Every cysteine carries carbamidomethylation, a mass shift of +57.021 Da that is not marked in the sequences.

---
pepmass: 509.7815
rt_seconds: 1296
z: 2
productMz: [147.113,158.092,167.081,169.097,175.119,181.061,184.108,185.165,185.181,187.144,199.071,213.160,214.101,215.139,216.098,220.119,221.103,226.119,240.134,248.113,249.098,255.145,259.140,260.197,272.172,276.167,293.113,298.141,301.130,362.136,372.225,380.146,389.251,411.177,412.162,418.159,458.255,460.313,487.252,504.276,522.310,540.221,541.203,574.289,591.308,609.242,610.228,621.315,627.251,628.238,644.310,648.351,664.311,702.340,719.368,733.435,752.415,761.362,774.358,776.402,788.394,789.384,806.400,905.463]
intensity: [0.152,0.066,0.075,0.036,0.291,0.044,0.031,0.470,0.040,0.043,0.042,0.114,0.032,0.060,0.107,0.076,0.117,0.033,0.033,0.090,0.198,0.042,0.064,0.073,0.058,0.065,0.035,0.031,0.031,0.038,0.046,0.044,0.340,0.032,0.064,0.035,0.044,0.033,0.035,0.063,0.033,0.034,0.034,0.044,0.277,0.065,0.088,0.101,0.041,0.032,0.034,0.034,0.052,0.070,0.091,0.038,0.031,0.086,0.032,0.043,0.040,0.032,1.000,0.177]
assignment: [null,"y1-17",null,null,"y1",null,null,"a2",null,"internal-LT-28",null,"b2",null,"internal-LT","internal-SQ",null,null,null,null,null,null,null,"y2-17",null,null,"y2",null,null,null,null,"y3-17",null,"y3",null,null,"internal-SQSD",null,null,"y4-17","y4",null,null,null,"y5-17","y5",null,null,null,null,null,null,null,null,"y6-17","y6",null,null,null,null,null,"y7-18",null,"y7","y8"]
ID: IVSQSDLTR (prob. 99%)
Modified residues: none; Formula: C42H75N13O16; Monoisotopic mass: 1017.5455 Da; Share of listed intensity explained: 60%; Protein: Large ribosomal subunit protein uL4 C-terminal domain-containing protein (MMYC01_208991, A0A175VVY8); Protein's organism: Madurella mycetomatis; Precursor neutral mass: 1017.548 Da; Termini: one end was not made by the enzyme

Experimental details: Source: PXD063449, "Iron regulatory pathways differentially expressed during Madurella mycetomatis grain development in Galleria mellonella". The sample originates from Madurella mycetomatis. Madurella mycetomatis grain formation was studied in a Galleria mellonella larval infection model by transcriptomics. Conditions of this sample: strain: MM55; material: mycelia; treatment: iron limitation; time: 7 days; medium: iron-deplete yeast nitrogen base with glucose and glutamine, pH 6.5; extract: SDS lysate, FASP tryptic digest. The digesting enzyme was trypsin. Instrument = Q Exactive; fragmentation = HCD.